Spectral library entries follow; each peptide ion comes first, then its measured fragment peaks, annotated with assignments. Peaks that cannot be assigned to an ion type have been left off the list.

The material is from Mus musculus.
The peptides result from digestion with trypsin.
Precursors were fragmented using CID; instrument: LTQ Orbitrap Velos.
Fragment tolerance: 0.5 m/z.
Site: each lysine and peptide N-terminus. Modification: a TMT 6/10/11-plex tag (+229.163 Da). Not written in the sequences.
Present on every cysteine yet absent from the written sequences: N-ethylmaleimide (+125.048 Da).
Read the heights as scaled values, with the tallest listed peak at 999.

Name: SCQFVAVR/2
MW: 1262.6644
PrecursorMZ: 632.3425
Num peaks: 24
257.16 44 y2-NH3
289.22 43 a1
317.13 45 b1
328.19 75 y3-NH3
345.29 68 y3
444.29 49 y4
517.17 44 a2
545.22 67 b2
591.41 89 y5
623.48 528 p-H2O²⁺
673.30 273 b3
719.39 58 y6
792.37 56 a4
820.34 567 b4
821.31 52 b4 13C
919.43 548 b5
920.39 53 b5 13C
947.41 216 y7
948.43 34 y7 13C
990.46 999 b6
991.50 102 b6 13C
1071.57 31 b7-H2O
1089.51 597 b7
1090.47 62 b7 13C
Posterior probability: 0.99

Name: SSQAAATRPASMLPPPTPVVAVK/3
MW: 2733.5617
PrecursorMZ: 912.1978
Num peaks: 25
376.25 180 y1
546.30 163 y3
568.96 269 y9²⁺
617.46 597 y10²⁺
645.39 137 y4
674.07 90 y11²⁺
695.11 321 b12²⁺
744.52 163 y5
751.58 999 b13²⁺
800.05 421 b14²⁺
841.51 360 y6
842.51 178 y6 13C
848.58 112 b15²⁺
947.61 349 b17²⁺
1039.58 243 y8
1040.74 86 y8 13C
1045.83 178 b19²⁺
1066.94 100 y19²⁺
1095.36 286 b20²⁺
1130.88 130 b21²⁺
1136.70 241 y9
1180.61 137 b22²⁺
1233.67 341 y10
1234.68 274 y10 13C
1501.83 446 b13
Posterior probability: 0.99

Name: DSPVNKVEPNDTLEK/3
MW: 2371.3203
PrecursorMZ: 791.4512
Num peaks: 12
376.26 173 y1
505.47 134 y2
618.53 244 y3
664.57 587 b8²⁺
719.48 216 y4
770.14 999 b10²⁺
785.52 234 p-H2O³⁺
818.55 135 b11-H2O²⁺
827.69 319 b11²⁺
998.80 423 b14²⁺
1014.79 181 y14²⁺
1045.44 237 y7
Posterior probability: 0.99